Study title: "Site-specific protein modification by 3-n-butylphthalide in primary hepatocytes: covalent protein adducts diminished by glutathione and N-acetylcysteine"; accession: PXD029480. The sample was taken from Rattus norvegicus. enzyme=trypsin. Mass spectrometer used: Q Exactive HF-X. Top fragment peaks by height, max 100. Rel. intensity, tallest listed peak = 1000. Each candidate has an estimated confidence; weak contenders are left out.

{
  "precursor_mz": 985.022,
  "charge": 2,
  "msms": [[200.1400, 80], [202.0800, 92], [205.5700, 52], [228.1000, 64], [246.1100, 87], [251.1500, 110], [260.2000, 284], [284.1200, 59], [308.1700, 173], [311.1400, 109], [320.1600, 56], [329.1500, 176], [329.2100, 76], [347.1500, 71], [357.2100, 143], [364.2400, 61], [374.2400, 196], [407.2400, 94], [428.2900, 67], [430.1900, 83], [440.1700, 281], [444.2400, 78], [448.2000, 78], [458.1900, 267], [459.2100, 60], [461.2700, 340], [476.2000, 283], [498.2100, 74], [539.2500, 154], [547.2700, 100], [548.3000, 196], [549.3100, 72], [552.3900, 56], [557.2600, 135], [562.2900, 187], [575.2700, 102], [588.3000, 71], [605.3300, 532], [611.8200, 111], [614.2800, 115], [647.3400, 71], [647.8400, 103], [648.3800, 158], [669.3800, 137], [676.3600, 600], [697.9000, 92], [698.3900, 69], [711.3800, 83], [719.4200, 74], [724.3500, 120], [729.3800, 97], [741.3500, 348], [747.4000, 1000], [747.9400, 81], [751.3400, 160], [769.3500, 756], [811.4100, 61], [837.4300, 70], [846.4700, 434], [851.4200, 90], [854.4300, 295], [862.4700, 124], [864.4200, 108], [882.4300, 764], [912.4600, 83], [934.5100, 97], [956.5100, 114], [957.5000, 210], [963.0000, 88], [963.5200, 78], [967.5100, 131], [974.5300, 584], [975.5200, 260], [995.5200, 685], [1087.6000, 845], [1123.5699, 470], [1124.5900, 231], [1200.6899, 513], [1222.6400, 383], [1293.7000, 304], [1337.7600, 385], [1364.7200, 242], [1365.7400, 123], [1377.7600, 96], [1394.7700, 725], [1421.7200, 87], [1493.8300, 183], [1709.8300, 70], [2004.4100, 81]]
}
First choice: TGSTEVGHLIQVAAGSSNLK
ID confidence: near certain
Chemical formula: C83H141N25O30
Explained intensity: 81%
Bonds covered: 17 of 19
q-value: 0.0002
Taxon: Rattus norvegicus
Precursor neutral mass: 1968.029 Da
Order not shown by the fragments: G2-S3, L19-K20
Fragment matches: 202.0800 = SN internal, 228.1000 = b(3)-H2O, 246.1100 = b(3), 251.1500 = HL internal, 260.2000 = y(2), 308.1700 = GHL internal, 329.1500 = b(4)-H2O, 347.1500 = b(4), 357.2100 = y(3)-NH3, 374.2400 = y(3), 407.2400 = VGHL internal, 444.2400 = y(4)-NH3, 448.2000 = a(5), 458.1900 = b(5)-H2O, 461.2700 = y(4), 476.2000 = b(5), 547.2700 = a(6), 548.3000 = y(5), 557.2600 = b(6)-H2O, 562.2900 = b(11)²⁺, 575.2700 = b(6), 588.3000 = y(6)-NH3, 605.3300 = y(6), 611.8200 = b(12)²⁺, 614.2800 = b(7)-H2O, 647.3400 = b(13)²⁺, 647.8400 = b(13)²⁺ iso1, 669.3800 = y(13)²⁺, 676.3600 = y(7), 697.9000 = y(14)²⁺, 711.3800 = b(15)²⁺, 729.3800 = y(8)-H2O, 741.3500 = a(8), 747.4000 = y(8), 751.3400 = b(8)-H2O, 769.3500 = b(8), 846.4700 = y(9), 862.4700 = y(17)²⁺, 864.4200 = b(9)-H2O, 882.4300 = b(9), 934.5100 = y(19)²⁺, 956.5100 = y(10)-H2O, 957.5000 = y(10)-NH3, 974.5300 = y(10), 995.5200 = b(10), 1087.6000 = y(11), 1123.5699 = b(11), 1200.6899 = y(12), 1222.6400 = b(12), 1293.7000 = b(13), 1337.7600 = y(13), 1364.7200 = b(14), 1377.7600 = y(14)-NH3, 1394.7700 = y(14), 1421.7200 = b(15), 1493.8300 = y(15), 1709.8300 = b(18)